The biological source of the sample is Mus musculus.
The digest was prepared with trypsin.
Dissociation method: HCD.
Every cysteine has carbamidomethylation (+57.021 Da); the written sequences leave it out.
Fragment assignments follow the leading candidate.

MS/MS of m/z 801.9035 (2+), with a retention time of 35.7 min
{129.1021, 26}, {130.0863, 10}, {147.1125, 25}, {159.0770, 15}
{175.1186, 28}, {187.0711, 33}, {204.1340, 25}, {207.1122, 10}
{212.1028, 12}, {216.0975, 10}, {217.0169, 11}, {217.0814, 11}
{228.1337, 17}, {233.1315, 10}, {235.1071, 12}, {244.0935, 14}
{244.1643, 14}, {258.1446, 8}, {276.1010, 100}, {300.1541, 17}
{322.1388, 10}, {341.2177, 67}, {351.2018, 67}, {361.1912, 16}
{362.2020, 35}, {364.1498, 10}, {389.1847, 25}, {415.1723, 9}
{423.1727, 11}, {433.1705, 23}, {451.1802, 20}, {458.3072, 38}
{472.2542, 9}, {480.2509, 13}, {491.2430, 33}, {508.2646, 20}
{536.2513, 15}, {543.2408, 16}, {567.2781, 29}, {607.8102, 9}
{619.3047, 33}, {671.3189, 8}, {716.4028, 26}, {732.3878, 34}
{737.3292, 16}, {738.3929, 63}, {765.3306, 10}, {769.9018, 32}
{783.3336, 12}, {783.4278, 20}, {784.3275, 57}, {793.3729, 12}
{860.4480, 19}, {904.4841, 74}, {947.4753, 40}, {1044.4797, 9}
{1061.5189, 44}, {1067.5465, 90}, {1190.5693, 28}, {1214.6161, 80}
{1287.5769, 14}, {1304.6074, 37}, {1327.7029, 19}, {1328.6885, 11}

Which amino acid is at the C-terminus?
That is lysine (K).

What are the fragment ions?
[(147.1125, "y1"), (244.1643, "y2"), (716.4028, "y7"), (904.4841, "y9"), (1067.5465, "y10"), (1214.6161, "y11"), (607.8102, "y11^2"), (1327.7029, "y12"), (276.1010, "b3"), (389.1847, "b4"), (536.2513, "b5"), (129.1021, "y1-H2O"), (130.0863, "y1-NH3"), (212.1028, "b3-CH4SO"), (472.2542, "b5-CH4SO"), (671.3189, "b13-H2O^2"), (361.1912, "a4"), (769.9018, "parent-CH4SO^2")]

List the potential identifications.
  GAM[Oxidation]IFYTSGTTGRPK (confidence 99%)
Probable second peptide in the scan: DALNENSQLQESQK, charge 2, m/z 802.38; its peaks: b2 187.0711, b3 300.1541, y3 362.2020, y4 491.2430, b5 543.2408, y5 619.3047, y6 732.3878, y7 860.4480, y8 947.4753, y9 1061.5189, y10 1190.5693, y11 1304.6074